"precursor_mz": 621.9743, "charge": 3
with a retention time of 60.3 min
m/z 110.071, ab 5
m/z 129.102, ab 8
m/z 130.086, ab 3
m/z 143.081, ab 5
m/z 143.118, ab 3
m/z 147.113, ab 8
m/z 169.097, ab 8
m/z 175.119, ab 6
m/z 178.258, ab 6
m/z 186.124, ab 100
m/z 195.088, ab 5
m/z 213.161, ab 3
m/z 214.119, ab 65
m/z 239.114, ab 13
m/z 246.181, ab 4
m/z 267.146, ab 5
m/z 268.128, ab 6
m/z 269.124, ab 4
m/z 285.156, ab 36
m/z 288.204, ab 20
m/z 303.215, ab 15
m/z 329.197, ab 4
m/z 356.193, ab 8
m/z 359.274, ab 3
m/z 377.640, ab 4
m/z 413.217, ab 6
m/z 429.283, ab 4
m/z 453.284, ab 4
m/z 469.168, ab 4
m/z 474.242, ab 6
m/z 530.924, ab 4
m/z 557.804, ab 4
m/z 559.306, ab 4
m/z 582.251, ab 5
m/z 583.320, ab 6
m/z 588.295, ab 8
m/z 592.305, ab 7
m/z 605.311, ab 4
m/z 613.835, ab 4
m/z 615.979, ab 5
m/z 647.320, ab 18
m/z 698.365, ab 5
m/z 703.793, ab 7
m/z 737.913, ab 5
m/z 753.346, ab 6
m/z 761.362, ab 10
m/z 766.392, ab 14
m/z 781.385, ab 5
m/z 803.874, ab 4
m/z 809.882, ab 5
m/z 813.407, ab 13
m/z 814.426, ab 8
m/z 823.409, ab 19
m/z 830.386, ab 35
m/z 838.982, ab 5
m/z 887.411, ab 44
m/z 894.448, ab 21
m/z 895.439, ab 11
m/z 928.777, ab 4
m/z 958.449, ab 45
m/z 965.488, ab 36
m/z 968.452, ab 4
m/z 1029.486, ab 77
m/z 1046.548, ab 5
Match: THDDIVHDDDKDVLVK [probable, 90%]
Monoisotopic mass: 1862.9010 Da
Precursor error: +0.0 ppm
Explained intensity: 11%
Bonds covered: 9 of 15
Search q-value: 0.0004
Fragment annotation:
  110.071 H immonium
  129.102 y1-H2O
  130.086 y1-NH3
  147.113 y1
  239.114 b2
  246.181 y2
  469.168 b4
  582.251 b5
  588.295 y15^3
  592.305 y10^2
  615.979 parent-H2O^3
  703.793 b12^2
  813.407 y14^2
  1046.548 y9

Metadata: Sample conditions: organism: Saccharomyces cerevisiae. Protease for the digest: trypsin. Precursor fragmentation: HCD.